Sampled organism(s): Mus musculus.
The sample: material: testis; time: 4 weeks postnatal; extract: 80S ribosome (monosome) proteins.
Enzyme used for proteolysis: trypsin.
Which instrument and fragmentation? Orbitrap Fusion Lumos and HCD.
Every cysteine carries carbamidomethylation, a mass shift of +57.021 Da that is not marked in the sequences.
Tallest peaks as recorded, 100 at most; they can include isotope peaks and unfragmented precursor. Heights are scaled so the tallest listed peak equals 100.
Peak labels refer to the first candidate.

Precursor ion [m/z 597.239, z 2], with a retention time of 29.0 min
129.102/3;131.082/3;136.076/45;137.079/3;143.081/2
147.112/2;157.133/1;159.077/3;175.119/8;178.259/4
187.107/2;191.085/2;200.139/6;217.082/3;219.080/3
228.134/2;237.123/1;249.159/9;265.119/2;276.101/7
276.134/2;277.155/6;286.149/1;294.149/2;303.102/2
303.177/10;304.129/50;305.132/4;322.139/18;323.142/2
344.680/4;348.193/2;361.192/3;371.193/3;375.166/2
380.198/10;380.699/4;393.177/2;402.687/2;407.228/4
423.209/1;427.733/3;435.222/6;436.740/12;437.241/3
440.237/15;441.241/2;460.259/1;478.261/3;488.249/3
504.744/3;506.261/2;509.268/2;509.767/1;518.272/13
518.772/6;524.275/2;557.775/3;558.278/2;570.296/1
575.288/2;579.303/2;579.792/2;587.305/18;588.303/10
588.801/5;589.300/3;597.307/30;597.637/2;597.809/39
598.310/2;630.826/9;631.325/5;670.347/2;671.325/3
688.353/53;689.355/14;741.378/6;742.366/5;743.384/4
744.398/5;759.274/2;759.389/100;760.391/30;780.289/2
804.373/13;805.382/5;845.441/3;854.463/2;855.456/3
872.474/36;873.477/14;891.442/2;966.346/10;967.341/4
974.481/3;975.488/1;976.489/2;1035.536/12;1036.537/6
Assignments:
m/z 175.119: y1 +R
m/z 780.289: y6
m/z 966.346: y8 +GE
m/z 228.134: b2 +NL
m/z 286.149: y2-H2O
m/z 200.139: a2
m/z 967.341: y8 13C
What it could be:
  NLGEDMDDER [fairly high]
Molecular formula: C45H72N14O22S
Share of listed intensity explained: 4%
Bonds covered: 3 of 9
From protein: Polyadenylate-binding protein (Pabpc6, Q9D4E6)
Location: 197-206
Protein's organism: Mus musculus
Precursor neutral mass: 1192.463 Da
Residues whose order the peaks leave open: N1-L2, G3-E4, D5-E9
Likely also present: GTYLATFHQR, 2+, precursor 597.31. Ions: b2 159.077, y2 303.177, b3 322.139, b4 435.222, y3 440.237, b5 506.261, y4 587.305, y5 688.353, y6 759.389, y7 872.474, y8 1035.536